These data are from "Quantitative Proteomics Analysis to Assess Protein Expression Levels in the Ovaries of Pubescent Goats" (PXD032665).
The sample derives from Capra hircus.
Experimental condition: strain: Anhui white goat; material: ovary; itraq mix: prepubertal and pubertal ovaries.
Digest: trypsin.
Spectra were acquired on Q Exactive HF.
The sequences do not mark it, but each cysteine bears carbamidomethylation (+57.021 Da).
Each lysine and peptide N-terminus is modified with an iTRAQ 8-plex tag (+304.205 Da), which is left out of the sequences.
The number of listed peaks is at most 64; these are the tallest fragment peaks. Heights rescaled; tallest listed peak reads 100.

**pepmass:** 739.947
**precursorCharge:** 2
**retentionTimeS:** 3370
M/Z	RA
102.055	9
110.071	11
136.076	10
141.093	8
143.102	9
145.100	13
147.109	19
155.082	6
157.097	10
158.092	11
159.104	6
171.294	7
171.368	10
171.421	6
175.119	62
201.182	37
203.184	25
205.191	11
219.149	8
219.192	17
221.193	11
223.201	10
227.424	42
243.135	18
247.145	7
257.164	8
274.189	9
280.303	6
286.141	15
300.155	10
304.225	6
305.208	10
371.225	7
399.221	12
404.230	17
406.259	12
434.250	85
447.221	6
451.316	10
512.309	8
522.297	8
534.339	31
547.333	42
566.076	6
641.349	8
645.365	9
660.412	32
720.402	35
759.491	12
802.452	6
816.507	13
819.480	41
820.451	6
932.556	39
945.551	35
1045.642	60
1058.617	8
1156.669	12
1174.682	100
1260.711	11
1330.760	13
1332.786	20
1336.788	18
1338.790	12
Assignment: ELIVGEIFVR
Match probability: 0.99
Calculated mass: 1477.8811 Da
Explained intensity: 55%
Residues the ladder does not order: I7-F8
Annotated peaks: {"102.055": "immonium E", "157.097": "VG internal", "158.092": "y1-NH3", "175.119": "y1", "219.149": "FV-CO internal", "243.135": "EI internal", "247.145": "FV internal", "257.164": "y2-NH3", "274.189": "y2", "286.141": "VGE internal", "300.155": "GEI internal", "399.221": "IVGE internal", "404.230": "y3-NH3", "406.259": "a1", "434.250": "b1", "447.221": "GEIF internal", "534.339": "y4", "547.333": "b2", "645.365": "y5-H2O", "660.412": "b3", "720.402": "y6", "759.491": "b4", "802.452": "y7-NH3", "816.507": "b5", "819.480": "y7", "932.556": "y8", "945.551": "b6", "1045.642": "y9"}